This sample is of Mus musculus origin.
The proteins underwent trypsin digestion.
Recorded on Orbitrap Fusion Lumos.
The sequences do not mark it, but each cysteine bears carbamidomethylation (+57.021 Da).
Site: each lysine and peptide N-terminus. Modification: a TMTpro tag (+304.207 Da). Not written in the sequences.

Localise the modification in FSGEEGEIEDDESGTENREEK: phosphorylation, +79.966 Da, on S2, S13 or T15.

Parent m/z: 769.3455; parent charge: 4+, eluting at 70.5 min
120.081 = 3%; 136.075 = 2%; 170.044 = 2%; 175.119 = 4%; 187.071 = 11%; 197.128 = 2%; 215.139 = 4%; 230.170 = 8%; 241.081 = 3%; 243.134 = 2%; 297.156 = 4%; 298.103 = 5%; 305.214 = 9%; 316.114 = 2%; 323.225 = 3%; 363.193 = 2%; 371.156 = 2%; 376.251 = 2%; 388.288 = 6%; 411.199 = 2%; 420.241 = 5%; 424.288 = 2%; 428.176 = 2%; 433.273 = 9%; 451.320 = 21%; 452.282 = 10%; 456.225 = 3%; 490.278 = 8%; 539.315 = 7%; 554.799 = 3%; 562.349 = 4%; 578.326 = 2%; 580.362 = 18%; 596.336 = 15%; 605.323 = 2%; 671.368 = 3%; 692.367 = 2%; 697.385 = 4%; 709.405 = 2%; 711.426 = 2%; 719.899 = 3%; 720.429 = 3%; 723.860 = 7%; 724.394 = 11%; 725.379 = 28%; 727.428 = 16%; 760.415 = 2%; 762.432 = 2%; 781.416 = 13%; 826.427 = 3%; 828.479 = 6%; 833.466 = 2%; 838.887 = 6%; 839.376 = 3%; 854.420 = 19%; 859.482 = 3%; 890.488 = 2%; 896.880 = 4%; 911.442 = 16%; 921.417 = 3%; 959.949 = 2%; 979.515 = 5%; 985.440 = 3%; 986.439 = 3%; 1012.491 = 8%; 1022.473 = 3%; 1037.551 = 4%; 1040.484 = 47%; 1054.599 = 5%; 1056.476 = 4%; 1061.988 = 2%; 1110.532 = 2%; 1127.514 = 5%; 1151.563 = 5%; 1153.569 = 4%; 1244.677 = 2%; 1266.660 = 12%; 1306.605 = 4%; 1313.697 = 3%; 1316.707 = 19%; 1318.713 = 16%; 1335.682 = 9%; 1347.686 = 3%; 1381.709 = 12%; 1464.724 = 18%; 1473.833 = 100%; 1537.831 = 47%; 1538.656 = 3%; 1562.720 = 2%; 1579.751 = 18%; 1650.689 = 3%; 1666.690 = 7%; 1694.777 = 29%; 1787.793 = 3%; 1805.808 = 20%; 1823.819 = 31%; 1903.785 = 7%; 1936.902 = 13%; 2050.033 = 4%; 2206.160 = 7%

The modification resides on S13; written in full, FSGEEGEIEDDES(+79.97)GTENREEK. Agreement with y7++ at 605.323 and y8 at 1266.660 is found for S13 but not for T15. Ion(s) b4 at 725.379, b5 at 854.420 and b7 at 1040.484: match for S13, no match for S2.

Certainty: 0.99
Annotated peaks:
ion	m/z
y1 +K	451.320
y2 +E	580.362
y3 +E	709.405
y5++ +NR	490.278
y6++ +E	554.799
y7++ +T	605.323
y8 +G	1266.660
y11++ +DES(+79.97)	839.376
y12++ +D	896.880
b1 +F	452.282
b2 +S	539.315
b3 +G	596.336
b4 +E	725.379
b5 +E	854.420
b6 +G	911.442
b7 +E	1040.484
b8 +I	1153.569
y2-H2O	562.349
y9-H3PO4	1335.682
y10-H3PO4	1464.724
y11-H3PO4	1579.751
y12-H3PO4	1694.777
y13-H3PO4	1823.819
y13-H2O	1903.785
y14-H3PO4	1936.902
y16-H3PO4++	1061.988
b3-H2O	578.326
b7-H2O	1022.473
a1	424.288
a4	697.385
a5	826.427
a7	1012.491
internal GE	187.071
internal EI-CO	215.139
internal EI	243.134
internal GEE-H2O	298.103
internal GEE	316.114
F immonium	120.081
intact tag	305.214